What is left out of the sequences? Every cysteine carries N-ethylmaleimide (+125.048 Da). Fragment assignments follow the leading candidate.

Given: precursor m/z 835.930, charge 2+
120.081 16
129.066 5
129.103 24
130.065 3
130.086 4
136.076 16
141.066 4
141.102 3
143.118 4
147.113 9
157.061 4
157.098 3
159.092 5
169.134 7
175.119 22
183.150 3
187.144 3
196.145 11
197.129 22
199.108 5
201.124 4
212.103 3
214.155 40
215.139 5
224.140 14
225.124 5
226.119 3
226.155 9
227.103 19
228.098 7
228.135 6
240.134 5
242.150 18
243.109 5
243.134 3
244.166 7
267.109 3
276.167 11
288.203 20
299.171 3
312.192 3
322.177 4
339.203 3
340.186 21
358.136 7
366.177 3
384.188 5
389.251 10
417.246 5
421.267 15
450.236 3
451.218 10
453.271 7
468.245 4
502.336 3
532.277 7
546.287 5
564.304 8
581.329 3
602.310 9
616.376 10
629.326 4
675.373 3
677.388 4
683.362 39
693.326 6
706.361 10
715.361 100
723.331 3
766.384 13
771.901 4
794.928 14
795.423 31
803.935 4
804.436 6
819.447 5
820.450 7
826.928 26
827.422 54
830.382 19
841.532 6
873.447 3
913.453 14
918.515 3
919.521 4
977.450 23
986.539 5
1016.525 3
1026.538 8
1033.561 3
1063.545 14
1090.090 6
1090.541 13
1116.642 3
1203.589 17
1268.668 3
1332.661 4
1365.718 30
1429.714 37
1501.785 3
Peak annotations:
175.119  y1 +R
288.203  y2 +L
417.246  y3 +E
546.287  y4 +E
693.326  y5 +M[+15.9949]
830.382  y6 +H
977.450  y7 +F
1090.541  y8 +L
602.310  y9^2 +L
1332.661  y10 +E
1429.714  y11 +P
715.361  y11^2
771.901  y12^2 +L
242.150  b2 +QL
339.203  b3 +P
468.245  b4 +E
581.329  b5 +L
629.326  y5-CH4SO
766.384  y6-CH4SO
913.453  y7-CH4SO
1026.538  y8-CH4SO
1268.668  y10-CH4SO
1365.718  y11-CH4SO
683.362  y11-CH4SO^2
706.361  y11-H2O^2
224.140  b2-H2O
225.124  b2-NH3
322.177  b3-NH3
450.236  b4-H2O
451.218  b4-NH3
564.304  b5-NH3
677.388  b6-NH3
214.155  a2
803.935  precursor-CH4SO^2
826.928  precursor-H2O^2
827.422  precursor-NH3^2
199.108  PE-CO internal
215.139  EL-CO internal
227.103  PE internal
243.134  EL internal
340.186  LPE internal
453.271  LPEL internal
120.081  Imm-F
804.436  precursor-CH4SO^2 iso1
Proposed peptide: QLPELLFHM[+15.9949]EELR, 99%
Molecular formula: C75H119N19O22S
Cleavages seen: 12 of 12
Protein: Membrane-associated protein Hem (Hem, P55162)
Organism: Drosophila melanogaster

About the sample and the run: Taxonomy: Drosophila melanogaster. Conditions of this sample: strain: S2R+; material: cells; genotype: control knockdown (lacZ dsRNA). For digestion, trypsin was used. Instrument: Q Exactive Plus; fragmentation: HCD.